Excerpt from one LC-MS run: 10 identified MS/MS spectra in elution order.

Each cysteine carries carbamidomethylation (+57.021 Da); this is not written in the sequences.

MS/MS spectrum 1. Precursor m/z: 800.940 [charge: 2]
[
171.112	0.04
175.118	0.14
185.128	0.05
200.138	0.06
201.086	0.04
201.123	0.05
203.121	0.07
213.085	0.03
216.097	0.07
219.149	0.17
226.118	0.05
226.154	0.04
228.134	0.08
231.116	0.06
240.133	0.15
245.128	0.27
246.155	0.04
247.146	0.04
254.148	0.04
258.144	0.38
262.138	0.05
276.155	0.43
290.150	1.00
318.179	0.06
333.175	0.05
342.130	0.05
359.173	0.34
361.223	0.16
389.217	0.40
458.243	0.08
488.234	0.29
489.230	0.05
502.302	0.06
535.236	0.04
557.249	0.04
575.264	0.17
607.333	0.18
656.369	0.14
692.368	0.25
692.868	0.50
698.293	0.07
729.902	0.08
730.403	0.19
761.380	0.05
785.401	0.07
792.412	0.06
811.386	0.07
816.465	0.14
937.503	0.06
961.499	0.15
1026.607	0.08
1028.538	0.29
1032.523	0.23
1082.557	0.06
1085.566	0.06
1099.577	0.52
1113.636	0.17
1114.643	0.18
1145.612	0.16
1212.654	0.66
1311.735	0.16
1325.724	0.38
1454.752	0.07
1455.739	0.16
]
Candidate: AAFVLASRPISPDEK (99%)
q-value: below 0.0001
Species: Ruegeria pomeroyi
Residues the ladder does not order: S7-R8, P9-I10, P12-D13
Annotated peaks:
[
171.112	0.04 <?>
175.118	0.14 <?>
185.128	0.05 <internal-LA>
200.138	0.06 <?>
201.086	0.04 <?>
201.123	0.05 <internal-IS>
203.121	0.07 <?>
213.085	0.03 <internal-PD>
216.097	0.07 <?>
219.149	0.17 <internal-FV-CO>
226.118	0.05 <?>
226.154	0.04 <?>
228.134	0.08 <?>
231.116	0.06 <?>
240.133	0.15 <?>
245.128	0.27 <?>
246.155	0.04 <?>
247.146	0.04 <internal-FV>
254.148	0.04 <?>
258.144	0.38 <y2-H2O>
262.138	0.05 <?>
276.155	0.43 <y2>
290.150	1.00 <b3>
318.179	0.06 <internal-AFV>
333.175	0.05 <?>
342.130	0.05 <internal-PDE>
359.173	0.34 <?>
361.223	0.16 <a4>
389.217	0.40 <b4>
458.243	0.08 <?>
488.234	0.29 <y4>
489.230	0.05 <?>
502.302	0.06 <b5>
535.236	0.04 <?>
557.249	0.04 <y5-H2O>
575.264	0.17 <y5>
607.333	0.18 <?>
656.369	0.14 <y12++>
692.368	0.25 <?>
692.868	0.50 <?>
698.293	0.07 <?>
729.902	0.08 <y13++>
730.403	0.19 <?>
761.380	0.05 <?>
785.401	0.07 <y7>
792.412	0.06 <parent-NH3++>
811.386	0.07 <?>
816.465	0.14 <b8>
937.503	0.06 <?>
961.499	0.15 <?>
1026.607	0.08 <b10>
1028.538	0.29 <y9>
1032.523	0.23 <?>
1082.557	0.06 <y10-NH3>
1085.566	0.06 <?>
1099.577	0.52 <y10>
1113.636	0.17 <b11>
1114.643	0.18 <b11 isotope>
1145.612	0.16 <?>
1212.654	0.66 <y11>
1311.735	0.16 <y12>
1325.724	0.38 <b13>
1454.752	0.07 <b14>
1455.739	0.16 <?>
]

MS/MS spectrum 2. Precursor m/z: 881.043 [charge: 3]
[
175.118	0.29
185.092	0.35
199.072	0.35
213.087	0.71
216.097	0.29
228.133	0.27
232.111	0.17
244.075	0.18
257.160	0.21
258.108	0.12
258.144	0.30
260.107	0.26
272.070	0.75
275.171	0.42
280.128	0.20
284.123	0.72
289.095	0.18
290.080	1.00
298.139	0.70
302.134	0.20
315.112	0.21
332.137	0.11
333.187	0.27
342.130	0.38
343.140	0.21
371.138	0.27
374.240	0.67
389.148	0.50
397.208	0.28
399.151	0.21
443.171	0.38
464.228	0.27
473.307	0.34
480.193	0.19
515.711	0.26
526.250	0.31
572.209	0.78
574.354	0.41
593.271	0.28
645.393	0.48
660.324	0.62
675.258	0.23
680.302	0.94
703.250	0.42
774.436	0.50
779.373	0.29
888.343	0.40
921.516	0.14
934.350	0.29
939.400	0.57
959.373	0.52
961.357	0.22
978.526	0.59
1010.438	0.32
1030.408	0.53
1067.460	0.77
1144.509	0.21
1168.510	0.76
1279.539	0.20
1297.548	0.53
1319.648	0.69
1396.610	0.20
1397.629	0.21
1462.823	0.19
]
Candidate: ECVPGCQEMSGSPDEGFEATVVQK (99%)
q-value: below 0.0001
Species: Ruegeria pomeroyi
Residues the ladder does not order: E1-C2, P4-C6, Q7-S12, P13-E15, G16-F17, Q23-K24
Annotated peaks:
[
175.118	0.29 <?>
185.092	0.35 <?>
199.072	0.35 <?>
213.087	0.71 <?>
216.097	0.29 <?>
228.133	0.27 <?>
232.111	0.17 <?>
244.075	0.18 <?>
257.160	0.21 <y2-H2O>
258.108	0.12 <?>
258.144	0.30 <y2-NH3>
260.107	0.26 <?>
272.070	0.75 <b2-H2O>
275.171	0.42 <y2>
280.128	0.20 <?>
284.123	0.72 <internal-EAT-H2O>
289.095	0.18 <?>
290.080	1.00 <b2>
298.139	0.70 <?>
302.134	0.20 <internal-EAT>
315.112	0.21 <internal-PGC>
332.137	0.11 <?>
333.187	0.27 <?>
342.130	0.38 <internal-PDE>
343.140	0.21 <?>
371.138	0.27 <b3-H2O>
374.240	0.67 <y3>
389.148	0.50 <b3>
397.208	0.28 <?>
399.151	0.21 <internal-PDEG>
443.171	0.38 <internal-PGCQ>
464.228	0.27 <?>
473.307	0.34 <y4>
480.193	0.19 <?>
515.711	0.26 <?>
526.250	0.31 <?>
572.209	0.78 <internal-PGCQE>
574.354	0.41 <y5>
593.271	0.28 <?>
645.393	0.48 <y6>
660.324	0.62 <y12++>
675.258	0.23 <a6>
680.302	0.94 <?>
703.250	0.42 <b6>
774.436	0.50 <y7>
779.373	0.29 <?>
888.343	0.40 <?>
921.516	0.14 <?>
934.350	0.29 <?>
939.400	0.57 <?>
959.373	0.52 <?>
961.357	0.22 <?>
978.526	0.59 <y9>
1010.438	0.32 <?>
1030.408	0.53 <?>
1067.460	0.77 <?>
1144.509	0.21 <?>
1168.510	0.76 <?>
1279.539	0.20 <?>
1297.548	0.53 <?>
1319.648	0.69 <y12>
1396.610	0.20 <?>
1397.629	0.21 <?>
1462.823	0.19 <?>
]

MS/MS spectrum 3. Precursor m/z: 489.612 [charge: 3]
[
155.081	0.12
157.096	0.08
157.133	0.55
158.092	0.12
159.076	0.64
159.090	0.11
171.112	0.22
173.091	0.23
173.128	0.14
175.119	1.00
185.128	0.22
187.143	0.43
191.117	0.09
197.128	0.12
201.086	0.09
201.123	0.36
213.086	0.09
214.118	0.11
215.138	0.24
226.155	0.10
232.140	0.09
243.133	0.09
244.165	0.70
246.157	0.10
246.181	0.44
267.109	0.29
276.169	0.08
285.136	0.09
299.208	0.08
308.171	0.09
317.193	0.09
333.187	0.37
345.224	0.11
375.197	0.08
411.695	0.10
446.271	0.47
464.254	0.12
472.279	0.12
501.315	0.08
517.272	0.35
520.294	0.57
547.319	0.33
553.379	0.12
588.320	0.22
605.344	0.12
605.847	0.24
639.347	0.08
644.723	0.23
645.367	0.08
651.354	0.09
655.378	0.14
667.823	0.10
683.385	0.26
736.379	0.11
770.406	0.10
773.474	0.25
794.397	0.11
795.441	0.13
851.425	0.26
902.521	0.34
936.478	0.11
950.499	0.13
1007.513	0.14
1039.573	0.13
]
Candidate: TGVGIHETLEAIVK (99%)
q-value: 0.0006
Species: Ruegeria pomeroyi
Residues the ladder does not order: G4-I5, T8-I12, V13-K14
Annotated peaks:
[
155.081	0.12 <?>
157.096	0.08 <?>
157.133	0.55 <?>
158.092	0.12 <?>
159.076	0.64 <b2>
159.090	0.11 <?>
171.112	0.22 <?>
173.091	0.23 <?>
173.128	0.14 <?>
175.119	1.00 <?>
185.128	0.22 <?>
187.143	0.43 <?>
191.117	0.09 <?>
197.128	0.12 <?>
201.086	0.09 <?>
201.123	0.36 <?>
213.086	0.09 <?>
214.118	0.11 <internal-GVG>
215.138	0.24 <?>
226.155	0.10 <?>
232.140	0.09 <?>
243.133	0.09 <?>
244.165	0.70 <?>
246.157	0.10 <?>
246.181	0.44 <y2>
267.109	0.29 <?>
276.169	0.08 <?>
285.136	0.09 <?>
299.208	0.08 <?>
308.171	0.09 <internal-GIH>
317.193	0.09 <?>
333.187	0.37 <?>
345.224	0.11 <?>
375.197	0.08 <?>
411.695	0.10 <?>
446.271	0.47 <?>
464.254	0.12 <?>
472.279	0.12 <?>
501.315	0.08 <?>
517.272	0.35 <?>
520.294	0.57 <y9++>
547.319	0.33 <?>
553.379	0.12 <?>
588.320	0.22 <?>
605.344	0.12 <y11++>
605.847	0.24 <?>
639.347	0.08 <?>
644.723	0.23 <?>
645.367	0.08 <?>
651.354	0.09 <?>
655.378	0.14 <?>
667.823	0.10 <?>
683.385	0.26 <y13++>
736.379	0.11 <?>
770.406	0.10 <?>
773.474	0.25 <y7>
794.397	0.11 <?>
795.441	0.13 <?>
851.425	0.26 <?>
902.521	0.34 <y8>
936.478	0.11 <?>
950.499	0.13 <?>
1007.513	0.14 <?>
1039.573	0.13 <y9>
]

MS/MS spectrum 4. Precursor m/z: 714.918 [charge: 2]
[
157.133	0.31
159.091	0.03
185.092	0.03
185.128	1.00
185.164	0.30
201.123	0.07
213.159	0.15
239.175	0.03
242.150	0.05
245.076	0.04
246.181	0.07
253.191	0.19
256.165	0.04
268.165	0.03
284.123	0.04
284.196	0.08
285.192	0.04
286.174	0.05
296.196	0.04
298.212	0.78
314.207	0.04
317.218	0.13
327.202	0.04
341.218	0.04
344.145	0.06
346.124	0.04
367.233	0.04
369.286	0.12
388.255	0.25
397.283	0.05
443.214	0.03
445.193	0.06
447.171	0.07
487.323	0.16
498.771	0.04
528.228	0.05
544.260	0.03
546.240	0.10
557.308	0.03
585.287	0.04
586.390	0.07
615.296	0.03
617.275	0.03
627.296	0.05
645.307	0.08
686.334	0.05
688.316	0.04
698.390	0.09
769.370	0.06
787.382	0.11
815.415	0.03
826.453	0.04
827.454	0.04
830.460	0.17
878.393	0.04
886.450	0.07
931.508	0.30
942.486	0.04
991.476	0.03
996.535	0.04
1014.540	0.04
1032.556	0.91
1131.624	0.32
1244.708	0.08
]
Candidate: LALVTTDEVVAAVK (99%)
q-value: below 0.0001
Species: Ruegeria pomeroyi
Residues the ladder does not order: L1-A2, D7-E8, V13-K14
Annotated peaks:
[
157.133	0.31 <a2>
159.091	0.03 <?>
185.092	0.03 <?>
185.128	1.00 <b2>
185.164	0.30 <internal-LV-CO>
201.123	0.07 <internal-VT>
213.159	0.15 <internal-LV>
239.175	0.03 <?>
242.150	0.05 <internal-VAA>
245.076	0.04 <internal-DE>
246.181	0.07 <y2>
253.191	0.19 <?>
256.165	0.04 <?>
268.165	0.03 <?>
284.123	0.04 <?>
284.196	0.08 <internal-ALV>
285.192	0.04 <?>
286.174	0.05 <?>
296.196	0.04 <internal-LVT-H2O>
298.212	0.78 <b3>
314.207	0.04 <internal-LVT>
317.218	0.13 <y3>
327.202	0.04 <?>
341.218	0.04 <internal-VVAA>
344.145	0.06 <internal-DEV>
346.124	0.04 <internal-TDE>
367.233	0.04 <?>
369.286	0.12 <a4>
388.255	0.25 <y4>
397.283	0.05 <b4>
443.214	0.03 <internal-DEVV>
445.193	0.06 <internal-TDEV>
447.171	0.07 <internal-TTDE>
487.323	0.16 <y5>
498.771	0.04 <?>
528.228	0.05 <?>
544.260	0.03 <?>
546.240	0.10 <?>
557.308	0.03 <y11-H2O++>
585.287	0.04 <?>
586.390	0.07 <y6>
615.296	0.03 <?>
617.275	0.03 <?>
627.296	0.05 <?>
645.307	0.08 <?>
686.334	0.05 <?>
688.316	0.04 <?>
698.390	0.09 <?>
769.370	0.06 <?>
787.382	0.11 <?>
815.415	0.03 <?>
826.453	0.04 <?>
827.454	0.04 <?>
830.460	0.17 <y8>
878.393	0.04 <?>
886.450	0.07 <?>
931.508	0.30 <y9>
942.486	0.04 <?>
991.476	0.03 <?>
996.535	0.04 <?>
1014.540	0.04 <y10-H2O>
1032.556	0.91 <y10>
1131.624	0.32 <y11>
1244.708	0.08 <y12>
]

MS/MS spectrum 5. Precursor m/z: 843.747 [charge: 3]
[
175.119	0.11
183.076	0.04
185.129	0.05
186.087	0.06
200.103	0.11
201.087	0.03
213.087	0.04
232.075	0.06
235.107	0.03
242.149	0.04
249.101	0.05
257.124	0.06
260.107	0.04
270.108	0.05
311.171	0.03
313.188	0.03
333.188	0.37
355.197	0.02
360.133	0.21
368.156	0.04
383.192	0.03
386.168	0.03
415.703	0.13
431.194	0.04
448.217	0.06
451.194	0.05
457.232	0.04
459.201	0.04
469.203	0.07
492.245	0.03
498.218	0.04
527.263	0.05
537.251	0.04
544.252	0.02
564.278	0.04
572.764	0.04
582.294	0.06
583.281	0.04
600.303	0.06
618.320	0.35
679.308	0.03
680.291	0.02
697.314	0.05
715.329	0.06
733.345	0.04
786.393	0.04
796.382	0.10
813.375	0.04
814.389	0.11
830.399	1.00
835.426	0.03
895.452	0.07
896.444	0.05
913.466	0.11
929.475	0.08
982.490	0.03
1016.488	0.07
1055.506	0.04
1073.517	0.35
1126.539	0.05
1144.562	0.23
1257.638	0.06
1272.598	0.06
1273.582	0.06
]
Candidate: EAGQTLDVVCAQLAGSVPDGIDGTR (99%)
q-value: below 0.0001
Species: Ruegeria pomeroyi
Residues the ladder does not order: E1-A2, G3-Q4, T5-L6, C10-Q12, G20-I21, G23-T24
Annotated peaks:
[
175.119	0.11 <y1>
183.076	0.04 <b2-H2O>
185.129	0.05 <internal-LA>
186.087	0.06 <internal-GQ>
200.103	0.11 <internal-AQ>
201.087	0.03 <b2>
213.087	0.04 <internal-PD>
232.075	0.06 <internal-CA>
235.107	0.03 <?>
242.149	0.04 <internal-QL>
249.101	0.05 <?>
257.124	0.06 <internal-AGQ>
260.107	0.04 <internal-VC>
270.108	0.05 <internal-PDG>
311.171	0.03 <?>
313.188	0.03 <internal-AQL>
333.188	0.37 <y3>
355.197	0.02 <?>
360.133	0.21 <internal-CAQ>
368.156	0.04 <b4-H2O>
383.192	0.03 <internal-PDGI>
386.168	0.03 <b4>
415.703	0.13 <y8++>
431.194	0.04 <y4-NH3>
448.217	0.06 <y4>
451.194	0.05 <?>
457.232	0.04 <?>
459.201	0.04 <internal-VCAQ>
469.203	0.07 <b5-H2O>
492.245	0.03 <?>
498.218	0.04 <internal-PDGID>
527.263	0.05 <?>
537.251	0.04 <?>
544.252	0.02 <?>
564.278	0.04 <y12-NH3++>
572.764	0.04 <?>
582.294	0.06 <b6-H2O>
583.281	0.04 <b6-NH3>
600.303	0.06 <b6>
618.320	0.35 <y6>
679.308	0.03 <?>
680.291	0.02 <?>
697.314	0.05 <b7-H2O>
715.329	0.06 <b7>
733.345	0.04 <y7>
786.393	0.04 <a8>
796.382	0.10 <b8-H2O>
813.375	0.04 <y8-NH3>
814.389	0.11 <b8>
830.399	1.00 <y8>
835.426	0.03 <?>
895.452	0.07 <b9-H2O>
896.444	0.05 <b9-NH3>
913.466	0.11 <b9>
929.475	0.08 <y9>
982.490	0.03 <?>
1016.488	0.07 <y10>
1055.506	0.04 <y11-H2O>
1073.517	0.35 <y11>
1126.539	0.05 <b11-H2O>
1144.562	0.23 <y12>
1257.638	0.06 <y13>
1272.598	0.06 <b12>
1273.582	0.06 <?>
]

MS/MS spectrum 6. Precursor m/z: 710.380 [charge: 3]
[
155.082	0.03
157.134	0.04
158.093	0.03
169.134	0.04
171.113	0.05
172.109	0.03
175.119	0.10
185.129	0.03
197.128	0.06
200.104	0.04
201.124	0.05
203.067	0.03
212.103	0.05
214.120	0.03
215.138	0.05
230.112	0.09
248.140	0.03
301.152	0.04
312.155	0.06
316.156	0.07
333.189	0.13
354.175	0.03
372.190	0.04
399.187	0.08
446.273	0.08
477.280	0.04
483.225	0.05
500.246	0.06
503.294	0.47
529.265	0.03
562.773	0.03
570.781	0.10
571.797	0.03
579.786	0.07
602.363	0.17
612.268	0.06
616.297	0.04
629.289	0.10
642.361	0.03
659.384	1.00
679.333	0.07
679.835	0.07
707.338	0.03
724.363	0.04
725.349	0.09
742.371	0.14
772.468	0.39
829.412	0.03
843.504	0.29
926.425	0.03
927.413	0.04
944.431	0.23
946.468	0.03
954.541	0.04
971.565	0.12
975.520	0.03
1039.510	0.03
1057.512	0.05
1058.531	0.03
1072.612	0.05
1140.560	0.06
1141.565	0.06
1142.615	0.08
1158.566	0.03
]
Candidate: LGSNQEISDLTQALGVGLGTR (99%)
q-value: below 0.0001
Species: Ruegeria pomeroyi
Residues the ladder does not order: L1-G2, S3-N4, G19-T20
Annotated peaks:
[
155.082	0.03 <?>
157.134	0.04 <internal-AL-CO>
158.093	0.03 <y1-NH3>
169.134	0.04 <?>
171.113	0.05 <b2>
172.109	0.03 <internal-QA-CO>
175.119	0.10 <y1>
185.129	0.03 <internal-AL>
197.128	0.06 <internal-LT-H2O>
200.104	0.04 <internal-QA>
201.124	0.05 <internal-IS>
203.067	0.03 <internal-SD>
212.103	0.05 <internal-TQ-H2O>
214.120	0.03 <internal-GVG>
215.138	0.05 <internal-LT>
230.112	0.09 <internal-TQ>
248.140	0.03 <?>
301.152	0.04 <internal-TQA>
312.155	0.06 <?>
316.156	0.07 <?>
333.189	0.13 <y3>
354.175	0.03 <b4-H2O>
372.190	0.04 <b4>
399.187	0.08 <?>
446.273	0.08 <y4>
477.280	0.04 <y10-H2O++>
483.225	0.05 <b5-NH3>
500.246	0.06 <b5>
503.294	0.47 <y5>
529.265	0.03 <?>
562.773	0.03 <?>
570.781	0.10 <?>
571.797	0.03 <?>
579.786	0.07 <?>
602.363	0.17 <y6>
612.268	0.06 <b6-NH3>
616.297	0.04 <?>
629.289	0.10 <b6>
642.361	0.03 <y7-NH3>
659.384	1.00 <y7>
679.333	0.07 <?>
679.835	0.07 <?>
707.338	0.03 <?>
724.363	0.04 <b7-H2O>
725.349	0.09 <b7-NH3>
742.371	0.14 <b7>
772.468	0.39 <y8>
829.412	0.03 <b8>
843.504	0.29 <y9>
926.425	0.03 <b9-H2O>
927.413	0.04 <b9-NH3>
944.431	0.23 <b9>
946.468	0.03 <?>
954.541	0.04 <y10-NH3>
971.565	0.12 <y10>
975.520	0.03 <?>
1039.510	0.03 <b10-H2O>
1057.512	0.05 <b10>
1058.531	0.03 <?>
1072.612	0.05 <y11>
1140.560	0.06 <b11-H2O>
1141.565	0.06 <b11-H2O isotope>
1142.615	0.08 <?>
1158.566	0.03 <b11>
]

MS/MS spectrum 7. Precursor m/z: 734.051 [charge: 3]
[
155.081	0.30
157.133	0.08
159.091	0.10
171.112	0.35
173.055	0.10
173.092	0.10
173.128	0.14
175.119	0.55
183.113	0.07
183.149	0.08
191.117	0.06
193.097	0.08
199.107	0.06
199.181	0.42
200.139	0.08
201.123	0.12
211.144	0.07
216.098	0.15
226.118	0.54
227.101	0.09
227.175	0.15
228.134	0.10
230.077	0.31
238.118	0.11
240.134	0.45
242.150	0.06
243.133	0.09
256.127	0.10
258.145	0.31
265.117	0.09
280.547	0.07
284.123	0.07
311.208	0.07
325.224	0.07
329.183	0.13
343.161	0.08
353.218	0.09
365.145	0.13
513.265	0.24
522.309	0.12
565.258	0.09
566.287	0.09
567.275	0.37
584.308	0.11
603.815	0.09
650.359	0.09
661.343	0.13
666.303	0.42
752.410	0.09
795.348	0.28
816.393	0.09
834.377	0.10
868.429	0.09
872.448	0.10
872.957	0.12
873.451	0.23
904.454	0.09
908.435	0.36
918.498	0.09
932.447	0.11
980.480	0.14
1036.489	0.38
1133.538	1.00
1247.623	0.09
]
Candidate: VASIPSASGLALPGAIETMMQR (90%)
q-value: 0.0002
Species: Ruegeria pomeroyi
Residues the ladder does not order: V1-A2, I4-L12, G14-A15, M19-Q21
Annotated peaks:
[
155.081	0.30 <internal-PG>
157.133	0.08 <?>
159.091	0.10 <?>
171.112	0.35 <b2>
173.055	0.10 <?>
173.092	0.10 <?>
173.128	0.14 <internal-SI-CO>
175.119	0.55 <y1>
183.113	0.07 <internal-SI-H2O>
183.149	0.08 <internal-IP-CO>
191.117	0.06 <?>
193.097	0.08 <?>
199.107	0.06 <?>
199.181	0.42 <?>
200.139	0.08 <?>
201.123	0.12 <internal-SI>
211.144	0.07 <internal-IP>
216.098	0.15 <internal-ASG>
226.118	0.54 <internal-PGA>
227.101	0.09 <?>
227.175	0.15 <?>
228.134	0.10 <?>
230.077	0.31 <?>
238.118	0.11 <internal-PSA-H2O>
240.134	0.45 <b3-H2O>
242.150	0.06 <internal-GLA>
243.133	0.09 <internal-IE>
256.127	0.10 <internal-PSA>
258.145	0.31 <b3>
265.117	0.09 <?>
280.547	0.07 <?>
284.123	0.07 <?>
311.208	0.07 <?>
325.224	0.07 <?>
329.183	0.13 <internal-ASGL>
343.161	0.08 <internal-PSAS>
353.218	0.09 <b4-H2O>
365.145	0.13 <?>
513.265	0.24 <internal-PSASGL>
522.309	0.12 <?>
565.258	0.09 <y4>
566.287	0.09 <?>
567.275	0.37 <y10++>
584.308	0.11 <?>
603.815	0.09 <?>
650.359	0.09 <?>
661.343	0.13 <?>
666.303	0.42 <y5>
752.410	0.09 <?>
795.348	0.28 <y6>
816.393	0.09 <?>
834.377	0.10 <?>
868.429	0.09 <?>
872.448	0.10 <?>
872.957	0.12 <?>
873.451	0.23 <?>
904.454	0.09 <?>
908.435	0.36 <y7>
918.498	0.09 <?>
932.447	0.11 <?>
980.480	0.14 <?>
1036.489	0.38 <y9>
1133.538	1.00 <y10>
1247.623	0.09 <?>
]

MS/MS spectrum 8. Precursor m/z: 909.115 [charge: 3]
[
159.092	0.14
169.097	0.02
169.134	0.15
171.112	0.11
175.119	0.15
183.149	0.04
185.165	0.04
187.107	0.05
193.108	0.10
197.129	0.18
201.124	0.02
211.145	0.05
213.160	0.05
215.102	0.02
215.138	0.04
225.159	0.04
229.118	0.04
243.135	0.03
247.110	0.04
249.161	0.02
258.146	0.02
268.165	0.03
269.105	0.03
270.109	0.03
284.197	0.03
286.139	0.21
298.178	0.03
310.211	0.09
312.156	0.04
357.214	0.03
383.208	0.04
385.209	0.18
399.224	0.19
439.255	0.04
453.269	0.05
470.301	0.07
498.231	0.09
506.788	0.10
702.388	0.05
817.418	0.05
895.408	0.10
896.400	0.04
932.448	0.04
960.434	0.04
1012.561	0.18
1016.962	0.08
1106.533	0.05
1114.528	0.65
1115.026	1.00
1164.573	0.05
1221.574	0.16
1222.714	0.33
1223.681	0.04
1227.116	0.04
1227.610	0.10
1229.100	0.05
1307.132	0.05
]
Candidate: LGIDVPVIEWAAEEGVDDDEIRER (90%)
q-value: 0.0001
Species: Ruegeria pomeroyi
Residues the ladder does not order: L1-G2, P6-E9, W10-D17, E20-E23
Annotated peaks:
[
159.092	0.14 <imm(W)>
169.097	0.02 <?>
169.134	0.15 <?>
171.112	0.11 <b2>
175.119	0.15 <y1>
183.149	0.04 <?>
185.165	0.04 <?>
187.107	0.05 <?>
193.108	0.10 <?>
197.129	0.18 <?>
201.124	0.02 <?>
211.145	0.05 <?>
213.160	0.05 <?>
215.102	0.02 <?>
215.138	0.04 <?>
225.159	0.04 <?>
229.118	0.04 <?>
243.135	0.03 <?>
247.110	0.04 <?>
249.161	0.02 <?>
258.146	0.02 <?>
268.165	0.03 <?>
269.105	0.03 <?>
270.109	0.03 <?>
284.197	0.03 <b3>
286.139	0.21 <internal-GID>
298.178	0.03 <?>
310.211	0.09 <internal-PVI>
312.156	0.04 <internal-DVP>
357.214	0.03 <?>
383.208	0.04 <?>
385.209	0.18 <internal-GIDV>
399.224	0.19 <b4>
439.255	0.04 <internal-PVIE>
453.269	0.05 <?>
470.301	0.07 <?>
498.231	0.09 <?>
506.788	0.10 <?>
702.388	0.05 <y5>
817.418	0.05 <y6>
895.408	0.10 <y15++>
896.400	0.04 <?>
932.448	0.04 <y7>
960.434	0.04 <?>
1012.561	0.18 <?>
1016.962	0.08 <?>
1106.533	0.05 <?>
1114.528	0.65 <y19++>
1115.026	1.00 <y19++ isotope>
1164.573	0.05 <?>
1221.574	0.16 <y21++>
1222.714	0.33 <?>
1223.681	0.04 <?>
1227.116	0.04 <?>
1227.610	0.10 <?>
1229.100	0.05 <?>
1307.132	0.05 <?>
]

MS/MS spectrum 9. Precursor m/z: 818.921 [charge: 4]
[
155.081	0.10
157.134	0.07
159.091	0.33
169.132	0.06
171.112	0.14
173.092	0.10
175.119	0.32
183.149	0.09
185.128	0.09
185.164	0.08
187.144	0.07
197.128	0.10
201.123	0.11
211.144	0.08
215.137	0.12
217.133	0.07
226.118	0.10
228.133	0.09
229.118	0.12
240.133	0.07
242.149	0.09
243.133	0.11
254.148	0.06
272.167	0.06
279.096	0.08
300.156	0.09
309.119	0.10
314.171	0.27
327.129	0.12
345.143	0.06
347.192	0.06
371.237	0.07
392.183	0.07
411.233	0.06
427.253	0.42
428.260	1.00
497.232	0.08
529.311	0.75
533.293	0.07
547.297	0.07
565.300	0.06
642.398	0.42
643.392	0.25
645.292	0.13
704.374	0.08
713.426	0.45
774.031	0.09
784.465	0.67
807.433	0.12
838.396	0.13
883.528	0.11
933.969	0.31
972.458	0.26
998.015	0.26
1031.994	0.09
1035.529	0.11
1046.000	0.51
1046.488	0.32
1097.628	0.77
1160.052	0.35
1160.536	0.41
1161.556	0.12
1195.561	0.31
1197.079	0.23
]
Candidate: LTGLGDHLDASVTQHEPDGFLDAVAALTGPVR (90%)
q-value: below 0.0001
Species: Ruegeria pomeroyi
Residues the ladder does not order: L1-T2, G3-L8, D9-G19, L21-D22, P30-V31
Annotated peaks:
[
155.081	0.10 <internal-GP>
157.134	0.07 <internal-AL-CO>
159.091	0.33 <?>
169.132	0.06 <?>
171.112	0.14 <internal-GL>
173.092	0.10 <?>
175.119	0.32 <y1>
183.149	0.09 <?>
185.128	0.09 <internal-AL>
185.164	0.08 <?>
187.144	0.07 <a2>
197.128	0.10 <b2-H2O>
201.123	0.11 <internal-VT>
211.144	0.08 <?>
215.137	0.12 <b2>
217.133	0.07 <?>
226.118	0.10 <?>
228.133	0.09 <internal-GLG>
229.118	0.12 <internal-LD>
240.133	0.07 <?>
242.149	0.09 <internal-AVA>
243.133	0.11 <?>
254.148	0.06 <b3-H2O>
272.167	0.06 <?>
279.096	0.08 <?>
300.156	0.09 <internal-LDA>
309.119	0.10 <?>
314.171	0.27 <?>
327.129	0.12 <?>
345.143	0.06 <?>
347.192	0.06 <?>
371.237	0.07 <y3>
392.183	0.07 <?>
411.233	0.06 <y4-NH3>
427.253	0.42 <?>
428.260	1.00 <y4>
497.232	0.08 <?>
529.311	0.75 <y5>
533.293	0.07 <?>
547.297	0.07 <?>
565.300	0.06 <?>
642.398	0.42 <y6>
643.392	0.25 <?>
645.292	0.13 <?>
704.374	0.08 <?>
713.426	0.45 <y7>
774.031	0.09 <?>
784.465	0.67 <y8>
807.433	0.12 <b8>
838.396	0.13 <?>
883.528	0.11 <y9>
933.969	0.31 <?>
972.458	0.26 <b19++>
998.015	0.26 <?>
1031.994	0.09 <?>
1035.529	0.11 <?>
1046.000	0.51 <b20++>
1046.488	0.32 <?>
1097.628	0.77 <?>
1160.052	0.35 <b22++>
1160.536	0.41 <?>
1161.556	0.12 <?>
1195.561	0.31 <b23++>
1197.079	0.23 <?>
]

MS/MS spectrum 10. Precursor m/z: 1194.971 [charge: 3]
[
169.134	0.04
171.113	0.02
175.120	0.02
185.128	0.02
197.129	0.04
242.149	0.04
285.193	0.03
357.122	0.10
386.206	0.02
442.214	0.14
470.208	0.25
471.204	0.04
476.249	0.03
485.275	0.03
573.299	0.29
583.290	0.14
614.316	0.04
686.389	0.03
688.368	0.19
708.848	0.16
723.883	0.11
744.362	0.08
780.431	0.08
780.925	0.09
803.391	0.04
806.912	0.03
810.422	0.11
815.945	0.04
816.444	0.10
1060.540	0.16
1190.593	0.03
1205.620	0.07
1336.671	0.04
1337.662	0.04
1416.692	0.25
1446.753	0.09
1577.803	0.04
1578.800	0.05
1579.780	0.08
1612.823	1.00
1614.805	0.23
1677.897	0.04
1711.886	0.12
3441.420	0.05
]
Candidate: LGNTVEFPIAYLGAIAAGIVPVPTSSQLTEPETAR (90%)
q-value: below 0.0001
Species: Ruegeria pomeroyi
Residues the ladder does not order: L1-G2, N3-T4, F7-Y11, L12-A14, I15-I19, P21-V22, P23-L28, T29-E30, E32-A34
Annotated peaks:
[
169.134	0.04 <internal-VP-CO>
171.113	0.02 <b2>
175.120	0.02 <y1>
185.128	0.02 <internal-IA>
197.129	0.04 <internal-VP>
242.149	0.04 <internal-QL>
285.193	0.03 <?>
357.122	0.10 <?>
386.206	0.02 <b4>
442.214	0.14 <?>
470.208	0.25 <?>
471.204	0.04 <?>
476.249	0.03 <y4>
485.275	0.03 <b5>
573.299	0.29 <y5>
583.290	0.14 <?>
614.316	0.04 <b6>
686.389	0.03 <?>
688.368	0.19 <?>
708.848	0.16 <y13++>
723.883	0.11 <?>
744.362	0.08 <b7-NH3>
780.431	0.08 <?>
780.925	0.09 <?>
803.391	0.04 <y7>
806.912	0.03 <y15++>
810.422	0.11 <?>
815.945	0.04 <?>
816.444	0.10 <?>
1060.540	0.16 <?>
1190.593	0.03 <?>
1205.620	0.07 <b11>
1336.671	0.04 <?>
1337.662	0.04 <?>
1416.692	0.25 <y13>
1446.753	0.09 <b14>
1577.803	0.04 <?>
1578.800	0.05 <?>
1579.780	0.08 <?>
1612.823	1.00 <y15>
1614.805	0.23 <?>
1677.897	0.04 <?>
1711.886	0.12 <y16>
3441.420	0.05 <?>
]

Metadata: Organisms in this study: Alteromonas macleodii and Ruegeria pomeroyi DSS-3. Proteins were subjected to digestion with trypsin. MS instrument: Orbitrap Fusion.